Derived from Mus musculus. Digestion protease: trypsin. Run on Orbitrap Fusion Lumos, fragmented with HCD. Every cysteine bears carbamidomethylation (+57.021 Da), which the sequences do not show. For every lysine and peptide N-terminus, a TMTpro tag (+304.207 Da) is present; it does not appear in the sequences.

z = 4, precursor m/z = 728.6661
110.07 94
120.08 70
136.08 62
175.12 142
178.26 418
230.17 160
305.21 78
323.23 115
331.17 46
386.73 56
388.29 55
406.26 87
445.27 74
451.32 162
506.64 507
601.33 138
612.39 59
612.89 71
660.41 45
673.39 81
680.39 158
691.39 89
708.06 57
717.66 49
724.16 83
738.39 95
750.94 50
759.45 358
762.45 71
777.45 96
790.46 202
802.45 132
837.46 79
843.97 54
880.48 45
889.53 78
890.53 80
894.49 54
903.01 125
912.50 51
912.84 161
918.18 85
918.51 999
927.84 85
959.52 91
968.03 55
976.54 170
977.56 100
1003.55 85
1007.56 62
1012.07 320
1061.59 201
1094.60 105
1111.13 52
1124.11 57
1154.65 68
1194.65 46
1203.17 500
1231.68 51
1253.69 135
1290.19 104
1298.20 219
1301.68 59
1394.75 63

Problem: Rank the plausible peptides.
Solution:
1) TTPSVVAFTADGERLVGMPAKR, confident

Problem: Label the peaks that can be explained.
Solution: 120.08 imm F | 175.12 y1 | 305.21 tag ion | 406.26 b1 | 445.27 y5-NH3²⁺ | 506.64 y11³⁺ | 601.33 int PSVVAF | 673.39 b4-H2O | 691.39 b4 | 708.06 y17³⁺ | 724.16 prec-H2O⁴⁺ | 750.94 y11-NH3²⁺ | 759.45 y11²⁺ | 790.46 b5 | 802.45 y20³⁺ | 843.97 y13-NH3²⁺ | 889.53 b6 | 894.49 y14-NH3²⁺ | 903.01 y14²⁺ | 968.03 y15-NH3²⁺ | 976.54 y15²⁺ | 1003.55 b17²⁺ | 1012.07 y16²⁺ | 1061.59 y17²⁺ | 1111.13 y18²⁺ | 1154.65 y19²⁺ | 1194.65 y20-NH3²⁺ | 1203.17 y20²⁺ | 1253.69 y21²⁺ | 1394.75 b11